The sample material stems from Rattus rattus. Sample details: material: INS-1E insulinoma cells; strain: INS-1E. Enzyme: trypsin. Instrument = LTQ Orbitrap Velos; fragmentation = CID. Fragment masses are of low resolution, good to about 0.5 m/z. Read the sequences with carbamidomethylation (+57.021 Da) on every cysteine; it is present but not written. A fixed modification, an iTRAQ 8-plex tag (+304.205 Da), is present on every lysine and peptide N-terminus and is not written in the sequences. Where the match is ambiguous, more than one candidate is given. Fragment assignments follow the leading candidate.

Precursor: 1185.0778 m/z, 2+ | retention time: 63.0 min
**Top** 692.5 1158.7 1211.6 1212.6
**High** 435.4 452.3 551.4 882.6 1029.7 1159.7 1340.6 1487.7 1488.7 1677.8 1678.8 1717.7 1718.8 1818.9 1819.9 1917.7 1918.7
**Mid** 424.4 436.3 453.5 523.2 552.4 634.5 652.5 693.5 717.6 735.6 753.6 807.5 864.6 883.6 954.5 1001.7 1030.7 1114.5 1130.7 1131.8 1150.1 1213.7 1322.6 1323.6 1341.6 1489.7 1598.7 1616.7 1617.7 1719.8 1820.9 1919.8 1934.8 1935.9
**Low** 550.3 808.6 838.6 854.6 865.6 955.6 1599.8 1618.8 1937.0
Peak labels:
* 435.4 = y3
* 550.3 = y4
* 692.5 = y6
* 807.5 = y7
* 954.5 = y8
* 1114.5 = y9
* 1211.6 = y10
* 1340.6 = y11
* 1487.7 = y12
* 1616.7 = y13
* 1717.7 = y14
* 1818.9 = y15
* 1917.7 = y16
* 452.3 = b1
* 551.4 = b2
* 652.5 = b3
* 753.6 = b4
* 882.6 = b5
* 1029.7 = b6
* 1158.7 = b7
* 1677.8 = b11
* 1819.9 = b13
* 1934.8 = b14
* 1322.6 = y11-H2O
* 1323.6 = y11-NH3
* 1598.7 = y13-H2O
* 634.5 = b3-H2O
* 864.6 = b5-H2O
* 424.4 = a1
* 523.2 = a2
* 854.6 = a5
* 1001.7 = a6
* 1130.7 = a7
* 436.3 = y3+i
* 453.5 = b1+i
* 552.4 = b2+i
* 693.5 = y6+i
* 808.6 = y7+i
* 865.6 = b5-H2O+i
* 883.6 = b5+i
* 955.6 = y8+i
* 1030.7 = b6+i
* 1159.7 = b7+i
* 1212.6 = y10+i
* 1341.6 = y11+i
* 1488.7 = y12+i
* 1617.7 = y13+i
* 1678.8 = b11+i
* 1718.8 = y14+i
* 1820.9 = b13+i
* 1935.9 = b14+i
Sequence: FVTTEFEPCFDAADFIR, probability 0.99
PTMs: only the fixed ones; Calculated mass: 2368.1352 Da; Intensity explained: 90%; Backbone bonds with an ion: 13 of 16; Order not fixed by the main ion series: F15-R17